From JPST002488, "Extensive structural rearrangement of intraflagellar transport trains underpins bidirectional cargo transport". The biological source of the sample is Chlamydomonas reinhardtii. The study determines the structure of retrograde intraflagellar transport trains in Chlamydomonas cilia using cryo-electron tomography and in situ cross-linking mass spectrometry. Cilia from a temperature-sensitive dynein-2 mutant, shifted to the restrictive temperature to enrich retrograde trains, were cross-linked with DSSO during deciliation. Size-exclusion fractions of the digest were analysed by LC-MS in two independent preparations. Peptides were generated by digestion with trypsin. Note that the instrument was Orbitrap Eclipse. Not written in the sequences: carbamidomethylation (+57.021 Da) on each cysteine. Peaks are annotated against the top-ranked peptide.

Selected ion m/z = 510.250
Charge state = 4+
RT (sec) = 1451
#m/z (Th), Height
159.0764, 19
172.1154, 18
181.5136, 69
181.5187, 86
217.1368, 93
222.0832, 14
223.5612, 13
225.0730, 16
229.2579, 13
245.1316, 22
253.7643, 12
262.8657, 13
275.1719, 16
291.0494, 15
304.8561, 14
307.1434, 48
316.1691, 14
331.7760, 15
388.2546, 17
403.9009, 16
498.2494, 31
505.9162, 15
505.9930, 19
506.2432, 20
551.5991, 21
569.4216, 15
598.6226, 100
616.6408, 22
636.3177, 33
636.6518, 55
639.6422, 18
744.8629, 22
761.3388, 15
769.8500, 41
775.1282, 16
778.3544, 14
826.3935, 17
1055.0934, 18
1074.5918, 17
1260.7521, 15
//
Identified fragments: y2 +CK at 307.1434, y13^2 at 769.8500, y14^2 +I at 826.3935, y16^3 +AA at 598.6226, y17^3 +L at 636.3177, b2 +ML at 245.1316, b3 +A at 316.1691, y13-NH3^2 at 761.3388, a2 at 217.1368, p-NH3^4 at 505.9930, p-NH3^4 iso1 at 506.2432, y17^3 iso1 at 636.6518
Best match: MLAAILKEEGNKSCADCK (probable)
Chemical formula: C83H144N24O29S3; Monoisotopic mass: 2036.9693 Da; Share of listed intensity explained: 45%; Backbone bonds with an ion: 6 of 17; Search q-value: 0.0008; Protein: Arf-GAP domain-containing protein (CHLRE_06g304750v5, A0A2K3DR86); Location: 20-37; Observed mass: 2036.971 Da